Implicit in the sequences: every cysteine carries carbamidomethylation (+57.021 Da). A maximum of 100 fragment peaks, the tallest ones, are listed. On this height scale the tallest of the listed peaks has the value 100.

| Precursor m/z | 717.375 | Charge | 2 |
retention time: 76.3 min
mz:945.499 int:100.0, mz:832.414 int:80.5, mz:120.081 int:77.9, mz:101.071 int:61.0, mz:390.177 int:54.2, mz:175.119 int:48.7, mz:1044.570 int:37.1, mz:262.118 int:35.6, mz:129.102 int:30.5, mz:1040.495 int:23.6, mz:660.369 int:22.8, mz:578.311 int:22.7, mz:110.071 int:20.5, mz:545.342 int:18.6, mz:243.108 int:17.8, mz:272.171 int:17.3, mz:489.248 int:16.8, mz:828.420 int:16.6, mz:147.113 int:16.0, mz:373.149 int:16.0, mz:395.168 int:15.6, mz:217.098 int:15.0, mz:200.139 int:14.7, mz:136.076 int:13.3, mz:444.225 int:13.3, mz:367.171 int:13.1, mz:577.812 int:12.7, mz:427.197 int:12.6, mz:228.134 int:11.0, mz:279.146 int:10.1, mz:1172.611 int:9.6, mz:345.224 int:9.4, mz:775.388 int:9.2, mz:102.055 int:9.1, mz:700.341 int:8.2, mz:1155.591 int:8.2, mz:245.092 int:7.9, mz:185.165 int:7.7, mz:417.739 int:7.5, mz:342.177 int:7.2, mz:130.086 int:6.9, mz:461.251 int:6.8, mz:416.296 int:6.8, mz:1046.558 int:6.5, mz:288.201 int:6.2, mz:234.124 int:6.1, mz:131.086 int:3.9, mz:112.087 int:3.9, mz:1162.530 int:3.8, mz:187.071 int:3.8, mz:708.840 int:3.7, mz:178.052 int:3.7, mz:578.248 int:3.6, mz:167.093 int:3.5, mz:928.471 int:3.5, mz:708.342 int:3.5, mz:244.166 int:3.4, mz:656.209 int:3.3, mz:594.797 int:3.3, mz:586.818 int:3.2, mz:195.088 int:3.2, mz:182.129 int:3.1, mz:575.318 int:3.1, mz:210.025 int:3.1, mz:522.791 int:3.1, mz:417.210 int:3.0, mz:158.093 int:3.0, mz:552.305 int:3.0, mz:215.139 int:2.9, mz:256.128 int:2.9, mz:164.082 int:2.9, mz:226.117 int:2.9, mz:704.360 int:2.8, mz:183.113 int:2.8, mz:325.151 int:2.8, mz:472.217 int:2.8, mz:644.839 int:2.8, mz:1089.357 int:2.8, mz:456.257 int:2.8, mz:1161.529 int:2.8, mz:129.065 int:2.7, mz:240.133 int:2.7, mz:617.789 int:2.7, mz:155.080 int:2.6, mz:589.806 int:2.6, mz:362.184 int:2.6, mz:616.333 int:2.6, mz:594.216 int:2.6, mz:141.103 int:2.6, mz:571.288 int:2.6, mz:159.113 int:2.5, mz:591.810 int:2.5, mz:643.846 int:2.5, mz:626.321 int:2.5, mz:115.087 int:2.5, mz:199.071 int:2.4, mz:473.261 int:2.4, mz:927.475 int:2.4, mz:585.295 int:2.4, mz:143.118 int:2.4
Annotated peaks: 101.071 is imm(Q), 102.055 is imm(E), 112.087 is imm(R-NH3), 120.081 is imm(F), 158.093 is y1-NH3, 175.119 is y1, 200.139 is internal QV-CO, 228.134 is internal QV, 234.124 is a2, 243.108 is internal NQ, 245.092 is b2-NH3, 262.118 is b2, 288.201 is y2, 342.177 is internal NQV, 362.184 is a3, 373.149 is b3-NH3, 390.177 is b3, 416.296 is y3, 461.251 is a4, 472.217 is b4-NH3, 473.261 is y8(2+), 489.248 is b4, 522.791 is y9(2+), 545.342 is y4, 577.812 is y10-H2O(2+), 578.311 is y10-NH3(2+), 585.295 is b5-NH3, 586.818 is y10(2+), 643.846 is y11(2+), 660.369 is y5, 775.388 is y6, 832.414 is y7, 927.475 is y8-H2O, 928.471 is y8-NH3, 945.499 is y8, 1044.570 is y9, 1155.591 is y10-NH3, 1172.611 is y10
Suggested sequence: FNQVLGDDEKLR (0.99)
Chemical formula: C62H100N18O21
Calculated monoisotopic mass: 1432.7310 Da
Species: Homo sapiens
Order not fixed by the main ion series: none

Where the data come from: Species sampled: Homo sapiens. Protease for the digest: trypsin. Fragmentation technique: HCD.